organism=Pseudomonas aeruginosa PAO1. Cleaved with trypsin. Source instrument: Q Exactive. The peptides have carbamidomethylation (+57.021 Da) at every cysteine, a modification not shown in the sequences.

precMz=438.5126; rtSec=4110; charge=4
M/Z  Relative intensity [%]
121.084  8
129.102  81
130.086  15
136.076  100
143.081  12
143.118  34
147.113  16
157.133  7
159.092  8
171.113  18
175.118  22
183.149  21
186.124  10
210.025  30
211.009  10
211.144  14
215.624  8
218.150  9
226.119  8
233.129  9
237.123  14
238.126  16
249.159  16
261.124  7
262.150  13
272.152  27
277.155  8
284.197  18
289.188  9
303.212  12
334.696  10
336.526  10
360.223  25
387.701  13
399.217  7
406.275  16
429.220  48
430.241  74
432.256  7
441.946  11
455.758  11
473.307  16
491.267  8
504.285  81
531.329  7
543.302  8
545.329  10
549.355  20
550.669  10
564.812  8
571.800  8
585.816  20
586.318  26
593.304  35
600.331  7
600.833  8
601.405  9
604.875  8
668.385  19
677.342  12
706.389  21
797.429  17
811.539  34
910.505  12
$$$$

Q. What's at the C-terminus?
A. Lysine, K.

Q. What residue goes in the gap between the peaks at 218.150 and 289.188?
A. Here the gap is 71.038, a match for alanine (A) with its residue mass of 71.037.

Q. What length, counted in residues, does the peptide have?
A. Residues: 17.

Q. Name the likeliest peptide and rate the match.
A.
#1 TGRNPQTGKPIKIAAAK, almost certain, 99%

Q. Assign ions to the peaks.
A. 147.113 -> y(1), 218.150 -> y(2), 289.188 -> y(3), 360.223 -> y(4), 473.307 -> y(5), 601.405 -> y(6), 811.539 -> y(8), 406.275 -> y(8)^2, 549.355 -> y(11)^2, 550.669 -> y(16)^3, 429.220 -> b(4), 129.102 -> y(1)-H2O, 130.086 -> y(1)-NH3, 604.875 -> y(12)-NH3^2

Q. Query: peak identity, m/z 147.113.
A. m/z 147.113 is y(1): the last residue (K), charge 1+.

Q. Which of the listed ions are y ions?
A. y1, y2, y3, y4, y5, y6, y8, y11 and y16.

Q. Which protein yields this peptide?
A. DNA-binding protein HU-beta (hupB, P05384), residues 59 to 75.

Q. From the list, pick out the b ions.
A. b4.